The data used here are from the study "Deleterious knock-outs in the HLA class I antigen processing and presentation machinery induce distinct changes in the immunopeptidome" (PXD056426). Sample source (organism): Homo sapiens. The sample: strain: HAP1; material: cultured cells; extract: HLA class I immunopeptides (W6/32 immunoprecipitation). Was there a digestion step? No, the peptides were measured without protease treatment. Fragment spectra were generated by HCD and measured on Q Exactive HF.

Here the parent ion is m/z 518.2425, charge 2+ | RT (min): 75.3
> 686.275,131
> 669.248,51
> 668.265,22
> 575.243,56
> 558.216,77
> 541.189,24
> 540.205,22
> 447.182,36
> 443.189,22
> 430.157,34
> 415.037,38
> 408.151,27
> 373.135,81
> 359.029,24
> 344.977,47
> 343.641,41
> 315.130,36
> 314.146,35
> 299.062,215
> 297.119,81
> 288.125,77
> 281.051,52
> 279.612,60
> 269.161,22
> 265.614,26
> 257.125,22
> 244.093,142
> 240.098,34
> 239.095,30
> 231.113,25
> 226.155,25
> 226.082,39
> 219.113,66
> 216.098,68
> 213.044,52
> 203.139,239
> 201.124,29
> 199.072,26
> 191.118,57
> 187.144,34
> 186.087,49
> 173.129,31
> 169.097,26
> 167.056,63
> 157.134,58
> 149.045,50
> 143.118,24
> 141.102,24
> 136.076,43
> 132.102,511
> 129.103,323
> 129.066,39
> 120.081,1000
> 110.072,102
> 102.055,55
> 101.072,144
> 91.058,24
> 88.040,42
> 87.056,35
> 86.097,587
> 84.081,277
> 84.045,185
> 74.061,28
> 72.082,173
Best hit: NEEGQQFAL (99%)
PTMs: none; Formula: C44H66N12O17; Calculated mass: 1034.4669 Da; Matched intensity: 62%; Bond coverage: 7 of 8; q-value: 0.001; Source protein: Serine/threonine-protein kinase RIO2 (RIOK2, Q9BVS4)
Marked peaks:
y1 132.102
y2 203.139
b2 244.093
b3 373.135
b4 430.157
b5 558.216
b6 686.275
b2-H2O 226.082
b5-H2O 540.205
b5-NH3 541.189
b6-H2O 668.265
b6-NH3 669.248
a1 87.056
a2 216.098
int(GQ) 186.087
int(FA-CO) 191.118
int(FA) 219.113
int(QQ) 257.125
int(EGQ-H2O) 297.119
int(GQQ) 314.146
int(EGQ) 315.130
int(EGQQ) 443.189
imm(E-H2O) 84.045
imm(L/I) 86.097
imm(Q) 101.072
imm(E) 102.055
imm(F) 120.081